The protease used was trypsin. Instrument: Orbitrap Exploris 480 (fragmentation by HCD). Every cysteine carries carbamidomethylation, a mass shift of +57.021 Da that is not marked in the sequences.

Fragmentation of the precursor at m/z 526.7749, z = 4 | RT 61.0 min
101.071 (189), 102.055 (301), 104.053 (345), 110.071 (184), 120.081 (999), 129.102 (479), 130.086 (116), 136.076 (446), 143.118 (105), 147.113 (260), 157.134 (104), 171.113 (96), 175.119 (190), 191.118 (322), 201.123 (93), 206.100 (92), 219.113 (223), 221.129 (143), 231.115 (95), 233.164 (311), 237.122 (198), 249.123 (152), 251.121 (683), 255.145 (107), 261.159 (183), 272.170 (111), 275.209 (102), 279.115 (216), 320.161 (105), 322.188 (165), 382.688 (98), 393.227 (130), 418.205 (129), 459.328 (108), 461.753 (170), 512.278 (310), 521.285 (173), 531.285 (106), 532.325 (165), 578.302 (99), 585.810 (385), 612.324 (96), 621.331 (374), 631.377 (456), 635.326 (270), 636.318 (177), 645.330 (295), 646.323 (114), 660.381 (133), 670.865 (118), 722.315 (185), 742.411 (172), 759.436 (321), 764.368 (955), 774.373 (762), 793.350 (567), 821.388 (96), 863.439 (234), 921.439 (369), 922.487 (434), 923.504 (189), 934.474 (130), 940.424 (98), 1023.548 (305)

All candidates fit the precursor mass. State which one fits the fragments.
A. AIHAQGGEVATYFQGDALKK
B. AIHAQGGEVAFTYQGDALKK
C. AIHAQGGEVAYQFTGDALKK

The peptide is AIHAQGGEVAFTYQGDALKK (B).

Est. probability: 0.99
Matched peaks: [(101.071, "immonium Q"), (102.055, "immonium E"), (110.071, "immonium H"), (120.081, "immonium F"), (129.102, "y1-H2O"), (130.086, "y1-NH3"), (136.076, "immonium Y"), (143.118, "internal-VA-CO"), (147.113, "y1"), (157.134, "a2"), (171.113, "internal-VA"), (191.118, "internal-AF-CO"), (219.113, "internal-AF"), (221.129, "internal-FT-CO"), (231.115, "internal-FT-H2O"), (249.123, "internal-FT"), (275.209, "y2"), (320.161, "internal-AFT"), (322.188, "b3"), (382.688, "b8^2+"), (393.227, "b4"), (459.328, "y4"), (461.753, "y8^2+"), (512.278, "y9^2+"), (521.285, "b5"), (578.302, "b6"), (585.810, "y10^2+"), (612.324, "y11-H2O^2+"), (621.331, "y11^2+"), (631.377, "y6"), (635.326, "b7"), (670.865, "y12^2+"), (742.411, "y7-NH3"), (759.436, "y7"), (764.368, "b8"), (863.439, "b9"), (934.474, "b10"), (1023.548, "y9")]
Probably mixed in: MFENLQDR (2+, m/z 526.74): y1 175.119, b2 279.115, y3 418.205, y4 531.285, y5 645.330, y6 774.373, y7 921.439